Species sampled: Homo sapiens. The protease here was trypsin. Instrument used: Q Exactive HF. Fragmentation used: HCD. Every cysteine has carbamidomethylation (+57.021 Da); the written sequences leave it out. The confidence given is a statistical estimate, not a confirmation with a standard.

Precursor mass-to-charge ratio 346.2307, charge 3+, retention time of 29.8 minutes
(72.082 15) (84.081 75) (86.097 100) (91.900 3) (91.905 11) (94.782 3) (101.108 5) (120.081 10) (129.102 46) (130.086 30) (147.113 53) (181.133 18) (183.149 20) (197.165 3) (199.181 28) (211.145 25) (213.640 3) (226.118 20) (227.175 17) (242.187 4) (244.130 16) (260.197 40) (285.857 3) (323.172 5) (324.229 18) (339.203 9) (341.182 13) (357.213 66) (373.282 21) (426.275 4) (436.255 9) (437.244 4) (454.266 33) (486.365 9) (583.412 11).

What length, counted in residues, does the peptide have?
9 residues in total.

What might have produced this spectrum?
KDLPPLLLK
Assignment confidence: 99%

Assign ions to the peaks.
* 86.097 = immonium L/I
* 84.081 = immonium K-NH3
* 357.213 = b3
* 147.113 = y1
* 129.102 = y1-H2O
* 260.197 = y2
* 454.266 = b4
* 130.086 = y1-NH3
* 199.181 = internal-LL-CO
* 211.145 = internal-LP
* 373.282 = y3
* 183.149 = internal-LP-CO
* 226.118 = b2-H2O
* 324.229 = internal-PLL
* 227.175 = internal-LL
* 244.130 = b2
* 583.412 = y5
* 339.203 = b3-H2O
* 486.365 = y4
* 436.255 = b4-H2O
* 101.108 = a1
* 437.244 = b4-NH3
* 242.187 = y2-H2O

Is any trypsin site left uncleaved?
1 left uncut: after K1.

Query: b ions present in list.
b2, b3 and b4.

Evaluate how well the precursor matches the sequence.
The computed m/z is 346.2303; the error is therefore +1.0 ppm.